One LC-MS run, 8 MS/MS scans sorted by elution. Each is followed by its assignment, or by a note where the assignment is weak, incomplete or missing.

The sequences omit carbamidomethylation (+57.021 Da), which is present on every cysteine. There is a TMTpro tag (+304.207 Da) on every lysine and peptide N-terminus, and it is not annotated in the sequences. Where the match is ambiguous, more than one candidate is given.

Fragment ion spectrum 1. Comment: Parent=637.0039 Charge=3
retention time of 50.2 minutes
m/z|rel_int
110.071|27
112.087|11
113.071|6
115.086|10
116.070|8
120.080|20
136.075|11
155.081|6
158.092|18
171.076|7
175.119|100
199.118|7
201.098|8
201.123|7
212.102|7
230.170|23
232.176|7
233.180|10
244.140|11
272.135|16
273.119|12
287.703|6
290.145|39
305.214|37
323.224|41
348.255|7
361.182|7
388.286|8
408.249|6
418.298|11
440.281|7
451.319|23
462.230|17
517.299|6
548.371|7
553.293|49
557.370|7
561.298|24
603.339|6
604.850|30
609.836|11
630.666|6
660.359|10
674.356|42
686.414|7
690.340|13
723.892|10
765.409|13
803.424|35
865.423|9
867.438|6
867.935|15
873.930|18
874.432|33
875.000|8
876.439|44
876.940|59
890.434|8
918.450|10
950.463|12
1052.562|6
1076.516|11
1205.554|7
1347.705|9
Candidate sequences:
* IREEGTDLEVTAN[Deamidated]R with an M+1 precursor, probability 90%
Fragment annotation:
175.119 → y1
553.293 → b7^2
674.356 → b9^2
290.145 → y2
305.214 → intact tag
803.424 → y7
561.298 → y5
158.092 → y1-NH3
462.230 → y4
272.135 → y2-H2O
867.935 → b13^2 iso1
765.409 → b11-H2O^2
690.340 → y6
273.119 → y2-NH3
609.836 → b8^2
1076.516 → y10
112.087 → R-NH3 immonium
418.298 → b1
723.892 → b10^2
918.450 → y8
1347.705 → b9
361.182 → y3
1205.554 → y11
686.414 → b3-NH3
557.370 → b2-NH3
201.123 → int(VT)
287.703 → b2^2
867.438 → b13^2
630.666 → parent-H2O^3

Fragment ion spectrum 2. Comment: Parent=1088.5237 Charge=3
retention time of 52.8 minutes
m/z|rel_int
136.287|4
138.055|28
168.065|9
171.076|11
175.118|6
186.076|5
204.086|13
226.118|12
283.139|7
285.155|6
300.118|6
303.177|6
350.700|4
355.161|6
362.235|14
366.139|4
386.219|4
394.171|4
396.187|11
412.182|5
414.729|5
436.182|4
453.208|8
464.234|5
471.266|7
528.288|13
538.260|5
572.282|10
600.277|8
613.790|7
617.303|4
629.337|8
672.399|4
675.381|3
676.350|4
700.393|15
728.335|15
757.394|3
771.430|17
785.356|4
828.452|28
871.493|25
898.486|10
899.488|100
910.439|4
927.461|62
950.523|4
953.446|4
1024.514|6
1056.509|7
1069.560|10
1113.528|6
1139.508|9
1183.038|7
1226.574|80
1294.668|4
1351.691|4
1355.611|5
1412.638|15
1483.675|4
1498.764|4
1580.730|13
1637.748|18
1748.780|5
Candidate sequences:
* GPP[Oxidation]GAAGAP[Oxidation]GPQGFQGPAGEP[Oxidation]GEP[Oxidation]GQTGPAGAR, probability 70%
Fragment annotation:
899.488 → b8
1226.574 → y13
927.461 → y10
828.452 → b7
871.493 → a8
1637.748 → y18
771.430 → b6
1412.638 → y15
700.393 → b5
362.235 → b1
1580.730 → y17
528.288 → y6
226.118 → int(PQ)
396.187 → int(P[Oxidation]GPQ)
171.076 → int(P[Oxidation]G)
1069.560 → b10
453.208 → int(P[Oxidation]GPQG)
629.337 → y7
600.277 → int(P[Oxidation]GPQGF)
283.139 → int(GPQ)
1056.509 → y11
613.790 → y13^2
1183.038 → y25^2
471.266 → y5
300.118 → int(GEP[Oxidation])
1113.528 → y12
355.161 → int(PAGE)
303.177 → y3
175.118 → y1
1355.611 → y14
464.234 → y10^2
1748.780 → y19-NH3
672.399 → a5
910.439 → y10-NH3
1483.675 → y16
1498.764 → b14
1294.668 → b12
1351.691 → b13
757.394 → y8

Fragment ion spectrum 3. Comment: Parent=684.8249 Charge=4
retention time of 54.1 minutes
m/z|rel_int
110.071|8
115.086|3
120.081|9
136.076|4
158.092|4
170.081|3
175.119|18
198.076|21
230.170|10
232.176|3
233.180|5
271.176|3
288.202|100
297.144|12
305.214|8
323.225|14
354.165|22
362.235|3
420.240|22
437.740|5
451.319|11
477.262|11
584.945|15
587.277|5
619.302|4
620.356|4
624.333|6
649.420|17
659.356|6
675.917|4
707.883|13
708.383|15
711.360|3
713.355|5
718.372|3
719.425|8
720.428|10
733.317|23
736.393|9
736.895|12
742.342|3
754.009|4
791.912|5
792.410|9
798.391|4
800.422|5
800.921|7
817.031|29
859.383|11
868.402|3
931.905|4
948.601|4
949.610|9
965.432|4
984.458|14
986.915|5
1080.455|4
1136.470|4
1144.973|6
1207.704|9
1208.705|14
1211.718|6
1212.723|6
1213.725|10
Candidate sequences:
* GDFSSAN[Deamidated]NRDNTYN[Deamidated]RVSEDLR, probability 85%
Fragment annotation:
288.202 → y2
817.031 → b19^3
175.119 → y1
584.945 → y14^3
984.458 → b7
477.262 → b2
120.081 → F immonium
305.214 → intact tag
624.333 → b3
437.740 → y7^2
754.009 → y19^3
158.092 → y1-NH3
136.076 → Y immonium
931.905 → b14^2
798.391 → b5
619.302 → y5
868.402 → y14-NH3^2
718.372 → y6
271.176 → y2-NH3
711.360 → b4
362.235 → b1
742.342 → b11^2

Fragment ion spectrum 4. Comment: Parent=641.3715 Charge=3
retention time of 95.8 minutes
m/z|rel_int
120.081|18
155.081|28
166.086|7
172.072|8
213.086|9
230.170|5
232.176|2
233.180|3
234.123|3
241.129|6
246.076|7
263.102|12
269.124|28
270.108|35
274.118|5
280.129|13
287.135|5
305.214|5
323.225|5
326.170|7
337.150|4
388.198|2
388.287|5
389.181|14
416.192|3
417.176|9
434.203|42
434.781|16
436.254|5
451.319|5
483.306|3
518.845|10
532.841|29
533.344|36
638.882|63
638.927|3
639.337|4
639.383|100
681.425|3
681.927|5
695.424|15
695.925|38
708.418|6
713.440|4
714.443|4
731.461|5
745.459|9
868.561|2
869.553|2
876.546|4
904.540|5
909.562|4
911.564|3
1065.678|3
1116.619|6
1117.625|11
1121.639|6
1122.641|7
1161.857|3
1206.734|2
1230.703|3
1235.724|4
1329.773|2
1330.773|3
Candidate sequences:
* MKPVPDLVPGNF, probability 99%
Fragment annotation:
638.882 → b6^2
434.203 → y4
533.344 → b4^2 iso1
532.841 → b4^2
269.124 → int(PGN)
120.081 → F immonium
434.781 → b2^2
695.424 → b7^2
280.129 → y2
263.102 → y2-NH3
417.176 → y4-NH3
166.086 → y1
326.170 → int(PDL)
436.254 → b1
305.214 → intact tag
337.150 → y3
416.192 → y4-H2O
483.306 → b3^2
868.561 → b2

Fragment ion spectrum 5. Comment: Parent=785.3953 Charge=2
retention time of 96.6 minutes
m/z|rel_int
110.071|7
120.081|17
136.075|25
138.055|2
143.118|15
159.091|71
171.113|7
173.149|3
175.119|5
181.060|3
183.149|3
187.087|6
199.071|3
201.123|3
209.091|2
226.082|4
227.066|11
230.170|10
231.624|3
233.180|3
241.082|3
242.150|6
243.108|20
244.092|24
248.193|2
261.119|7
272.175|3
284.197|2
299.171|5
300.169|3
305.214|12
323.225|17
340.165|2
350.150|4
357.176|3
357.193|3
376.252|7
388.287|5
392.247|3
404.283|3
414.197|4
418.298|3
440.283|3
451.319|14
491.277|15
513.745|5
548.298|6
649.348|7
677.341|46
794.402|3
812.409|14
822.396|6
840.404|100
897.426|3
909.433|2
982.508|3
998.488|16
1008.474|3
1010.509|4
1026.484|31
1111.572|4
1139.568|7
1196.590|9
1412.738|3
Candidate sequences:
* ADGEYWLGLQN, probability 99%
Fragment annotation:
840.404 → b5
159.091 → W immonium
677.341 → b4
1026.484 → b6
136.075 → Y immonium
244.092 → y2-NH3
243.108 → y2-H2O
998.488 → a6
491.277 → b2
143.118 → int(LG-CO)
812.409 → a5
305.214 → intact tag
1196.590 → b8
1139.568 → b7
261.119 → y2
171.113 → int(LG)
376.252 → b1
649.348 → a4
548.298 → b3
822.396 → b5-H2O
242.150 → int(LQ)
299.171 → int(GLQ)
414.197 → y4-NH3
350.150 → int(YW)
1111.572 → a7
272.175 → int(WL-CO)
357.176 → y3-NH3
1008.474 → b6-H2O
300.169 → int(WL)
357.193 → int(WLG)
284.197 → int(LGL)

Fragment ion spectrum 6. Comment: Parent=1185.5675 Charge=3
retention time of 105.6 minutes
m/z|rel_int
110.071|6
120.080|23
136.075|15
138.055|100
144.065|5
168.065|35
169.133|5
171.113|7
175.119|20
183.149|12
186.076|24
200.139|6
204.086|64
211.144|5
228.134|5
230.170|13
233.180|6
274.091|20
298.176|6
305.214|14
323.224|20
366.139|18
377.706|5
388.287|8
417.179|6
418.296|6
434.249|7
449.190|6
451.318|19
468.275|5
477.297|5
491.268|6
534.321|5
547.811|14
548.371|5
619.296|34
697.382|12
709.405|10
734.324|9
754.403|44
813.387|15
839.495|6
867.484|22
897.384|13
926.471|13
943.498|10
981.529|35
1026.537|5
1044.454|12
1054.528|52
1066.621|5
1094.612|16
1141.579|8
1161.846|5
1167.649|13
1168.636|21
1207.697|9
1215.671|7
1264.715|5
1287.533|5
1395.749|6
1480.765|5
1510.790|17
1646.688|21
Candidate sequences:
* TAGYGINILGMDPLSTPFDNEFYN[Deamidated]GLCNR, probability 99%
Fragment annotation:
754.403 → b5
981.529 → b7
619.296 → y5
120.080 → F immonium
867.484 → b6
1646.688 → y13
175.119 → y1
1510.790 → b12
1094.612 → b8
136.075 → Y immonium
305.214 → intact tag
897.384 → y7
1044.454 → y8
697.382 → b4
734.324 → y6
1207.697 → b9
839.495 → a6
417.179 → int(LGMD)
298.176 → int(PLS)
1395.749 → b11
449.190 → y3
1287.533 → y10
1066.621 → a8
534.321 → b3
477.297 → b2
1264.715 → b10

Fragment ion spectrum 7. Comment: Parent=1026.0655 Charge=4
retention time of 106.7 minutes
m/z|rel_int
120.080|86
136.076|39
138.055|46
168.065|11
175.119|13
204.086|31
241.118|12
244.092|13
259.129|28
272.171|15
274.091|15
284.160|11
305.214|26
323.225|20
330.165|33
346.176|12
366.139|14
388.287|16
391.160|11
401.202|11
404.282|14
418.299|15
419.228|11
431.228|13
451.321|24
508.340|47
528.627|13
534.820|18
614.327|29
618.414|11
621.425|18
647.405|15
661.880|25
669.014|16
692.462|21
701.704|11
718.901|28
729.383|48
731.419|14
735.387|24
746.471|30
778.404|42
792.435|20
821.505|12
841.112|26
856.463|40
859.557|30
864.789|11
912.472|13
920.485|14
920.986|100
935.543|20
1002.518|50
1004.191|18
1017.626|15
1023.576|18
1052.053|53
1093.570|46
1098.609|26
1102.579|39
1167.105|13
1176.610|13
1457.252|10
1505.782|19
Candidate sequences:
* NKDQEVNFQEYVTFLGALALIYNEALKG with an M+1 precursor, probability 99%
Fragment annotation:
920.986 → b10^2
120.080 → F immonium
1052.053 → b12^2
1002.518 → b11^2
508.340 → y2
1093.570 → b13-H2O^2
856.463 → b9^2
1102.579 → b13^2
136.076 → Y immonium
746.471 → int(EALK)
718.901 → b7^2
305.214 → intact tag
1098.609 → y7
661.880 → b6^2
692.462 → y4
792.435 → b8^2
935.543 → y6
621.425 → y3
912.472 → b10-NH3^2
244.092 → int(DQ)
1167.105 → b14-H2O^2
821.505 → y5
419.228 → int(TFLG)

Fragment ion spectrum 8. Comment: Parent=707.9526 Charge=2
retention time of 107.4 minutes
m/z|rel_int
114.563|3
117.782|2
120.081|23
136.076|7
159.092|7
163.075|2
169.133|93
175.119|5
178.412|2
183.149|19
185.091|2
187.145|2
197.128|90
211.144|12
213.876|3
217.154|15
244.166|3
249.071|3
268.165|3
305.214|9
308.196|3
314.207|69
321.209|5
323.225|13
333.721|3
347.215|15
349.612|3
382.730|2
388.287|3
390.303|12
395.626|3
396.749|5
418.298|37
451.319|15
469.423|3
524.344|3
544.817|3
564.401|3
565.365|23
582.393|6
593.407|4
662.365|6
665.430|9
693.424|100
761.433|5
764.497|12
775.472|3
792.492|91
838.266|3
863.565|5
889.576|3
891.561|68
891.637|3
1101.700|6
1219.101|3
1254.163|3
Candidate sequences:
* IFQVVPIPVV, probability 99%
Fragment annotation:
693.424 → b3
169.133 → int(VP-CO)
792.492 → b4
197.128 → int(VP)
314.207 → y3
891.561 → b5
418.298 → b1
565.365 → b2
120.081 → F immonium
183.149 → int(PI-CO)
217.154 → y2
764.497 → a4
211.144 → int(PI)
390.303 → a1
665.430 → a3
305.214 → intact tag
1101.700 → b7
863.565 → a5
524.344 → y5
308.196 → int(PIP)
775.472 → b4-NH3

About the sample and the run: Organism: Homo sapiens. The peptides come from proteins digested with trypsin. How were the spectra acquired? On Orbitrap Exploris 480, using HCD.